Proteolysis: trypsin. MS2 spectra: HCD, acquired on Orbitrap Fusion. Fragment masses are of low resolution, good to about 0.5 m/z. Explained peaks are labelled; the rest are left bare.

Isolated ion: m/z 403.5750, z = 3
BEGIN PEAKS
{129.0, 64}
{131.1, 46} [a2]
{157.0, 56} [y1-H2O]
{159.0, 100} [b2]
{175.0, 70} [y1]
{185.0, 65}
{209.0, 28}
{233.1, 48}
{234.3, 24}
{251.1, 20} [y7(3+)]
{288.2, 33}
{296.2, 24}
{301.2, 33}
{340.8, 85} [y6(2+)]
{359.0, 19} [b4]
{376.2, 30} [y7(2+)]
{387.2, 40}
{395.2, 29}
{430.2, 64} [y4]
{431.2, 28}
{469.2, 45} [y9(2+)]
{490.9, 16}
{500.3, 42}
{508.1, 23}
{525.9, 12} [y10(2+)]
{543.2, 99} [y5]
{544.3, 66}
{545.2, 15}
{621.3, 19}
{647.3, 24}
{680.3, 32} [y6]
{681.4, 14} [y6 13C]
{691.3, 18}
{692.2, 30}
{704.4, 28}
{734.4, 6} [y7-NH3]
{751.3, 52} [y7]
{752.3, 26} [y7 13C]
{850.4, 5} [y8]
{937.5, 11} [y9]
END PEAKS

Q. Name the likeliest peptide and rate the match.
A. GTISVAHLLAAR
Est. probability: 0.99

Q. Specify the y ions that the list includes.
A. y1, y4, y5, y6, y7, y8, y9 and y10.

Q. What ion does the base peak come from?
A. It is b2 at m/z 159.0: the first 2 residues (GT), charge 1+.

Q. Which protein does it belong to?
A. Protein FAM98A (LOC108717829, A0A8J0VKK0), residues 261 to 272 (shared; other genes: 2).

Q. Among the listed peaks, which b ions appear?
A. b2 and b4.